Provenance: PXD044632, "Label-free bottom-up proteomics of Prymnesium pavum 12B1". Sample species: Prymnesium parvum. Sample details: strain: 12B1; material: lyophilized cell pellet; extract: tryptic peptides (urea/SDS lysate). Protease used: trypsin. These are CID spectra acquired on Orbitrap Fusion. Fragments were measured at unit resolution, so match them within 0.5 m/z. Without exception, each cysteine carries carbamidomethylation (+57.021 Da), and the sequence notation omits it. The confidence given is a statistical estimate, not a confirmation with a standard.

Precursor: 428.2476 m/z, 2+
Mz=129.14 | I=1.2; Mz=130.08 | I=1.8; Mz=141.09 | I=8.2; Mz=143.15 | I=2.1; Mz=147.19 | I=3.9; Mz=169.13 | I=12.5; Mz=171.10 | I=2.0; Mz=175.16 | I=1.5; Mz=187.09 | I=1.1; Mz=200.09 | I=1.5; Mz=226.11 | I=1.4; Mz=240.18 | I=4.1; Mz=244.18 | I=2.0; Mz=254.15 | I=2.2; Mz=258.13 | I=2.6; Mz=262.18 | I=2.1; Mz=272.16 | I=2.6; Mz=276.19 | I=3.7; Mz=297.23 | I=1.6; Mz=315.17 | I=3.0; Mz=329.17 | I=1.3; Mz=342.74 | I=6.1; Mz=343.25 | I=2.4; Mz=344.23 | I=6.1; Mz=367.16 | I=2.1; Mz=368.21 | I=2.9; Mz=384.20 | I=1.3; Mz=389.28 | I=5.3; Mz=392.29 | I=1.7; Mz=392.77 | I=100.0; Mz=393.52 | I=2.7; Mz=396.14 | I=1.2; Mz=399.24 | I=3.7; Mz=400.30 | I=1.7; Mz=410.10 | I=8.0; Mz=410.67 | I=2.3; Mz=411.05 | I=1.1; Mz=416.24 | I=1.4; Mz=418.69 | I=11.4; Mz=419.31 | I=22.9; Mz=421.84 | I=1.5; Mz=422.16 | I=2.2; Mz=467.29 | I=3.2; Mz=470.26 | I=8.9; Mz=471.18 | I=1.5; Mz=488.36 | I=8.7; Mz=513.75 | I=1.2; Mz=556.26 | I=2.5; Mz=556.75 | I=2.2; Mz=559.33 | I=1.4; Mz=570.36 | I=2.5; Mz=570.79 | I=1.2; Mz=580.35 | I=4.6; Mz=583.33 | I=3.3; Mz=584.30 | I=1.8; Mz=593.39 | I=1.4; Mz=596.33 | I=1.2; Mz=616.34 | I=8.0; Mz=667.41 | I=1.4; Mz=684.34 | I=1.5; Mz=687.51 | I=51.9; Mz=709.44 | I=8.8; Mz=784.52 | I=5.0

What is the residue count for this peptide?
Number of residues: 8.

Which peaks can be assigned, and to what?
392.77: y7++, 687.51: y6+, 419.31: p-H2O++, 169.13: b2+, 470.26: y4-H2O+, 709.44: b7+, 488.36: y4+, 141.09: a2+, 616.34: y5+, 344.23: y6++, 389.28: y3+, 784.52: y7+, 580.35: b6+, 240.18: b3+, 147.19: y1+, 276.19: y2+, 467.29: b5+, 368.21: b4+, 258.13: y2-H2O+, 471.18: y4-H2O+ isotope

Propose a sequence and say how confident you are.
APAQVLEK
P(correct): 99%
Competing matches: none found

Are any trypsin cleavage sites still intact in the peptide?
None were missed.

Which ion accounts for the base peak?
The signal at m/z 392.77 is annotated y7++: the last 7 residues (PAQVLEK), charge 2+.

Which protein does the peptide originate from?
valine--tRNA ligase (AB1Y20_012672, A0AB34IJ22), residues 960 to 967.

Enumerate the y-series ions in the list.
y1, y2, y3, y4, y5, y6 and y7.